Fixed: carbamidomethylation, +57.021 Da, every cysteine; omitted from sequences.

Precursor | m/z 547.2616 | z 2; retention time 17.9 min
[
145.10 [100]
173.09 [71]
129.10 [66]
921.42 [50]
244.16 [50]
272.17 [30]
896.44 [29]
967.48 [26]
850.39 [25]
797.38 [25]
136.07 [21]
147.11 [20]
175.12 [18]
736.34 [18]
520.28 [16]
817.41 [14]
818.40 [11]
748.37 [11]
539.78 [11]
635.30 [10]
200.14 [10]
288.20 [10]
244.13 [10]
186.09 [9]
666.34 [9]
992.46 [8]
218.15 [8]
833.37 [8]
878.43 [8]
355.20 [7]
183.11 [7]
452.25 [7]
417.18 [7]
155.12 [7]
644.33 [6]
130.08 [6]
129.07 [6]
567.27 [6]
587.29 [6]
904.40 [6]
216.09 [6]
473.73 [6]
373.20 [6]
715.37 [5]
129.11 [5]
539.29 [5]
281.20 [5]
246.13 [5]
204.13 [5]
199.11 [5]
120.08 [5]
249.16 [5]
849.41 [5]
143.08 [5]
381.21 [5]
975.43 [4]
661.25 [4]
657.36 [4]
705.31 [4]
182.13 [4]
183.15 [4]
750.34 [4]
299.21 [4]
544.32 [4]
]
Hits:
  TAANTDFEPK, probability 0.99
Elemental formula: C47H72N12O18 | Calculated monoisotopic mass: 1092.5088 Da | Precursor mass error: -0.1 ppm | Intensity explained: 58% | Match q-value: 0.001
Peak labels: a2 145.10; b2 173.09; y1-H2O 129.10; y8 921.42; y2 244.16; y7 850.39; y1 147.11; y6 736.34; y4 520.28; y5 635.30; b3 244.13; internal AN 186.09; y9 992.46; y7-NH3 833.37; y3-H2O 355.20; y7-NH3 2+ 417.18; y1-NH3 130.08; y8-NH3 904.40; internal NT 216.09; y3 373.20; immonium F 120.08; internal AA 143.08; y9-NH3 975.43

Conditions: Proteolysis: trypsin. Tandem mass spectra were obtained on Orbitrap Exploris 480 by means of HCD fragmentation.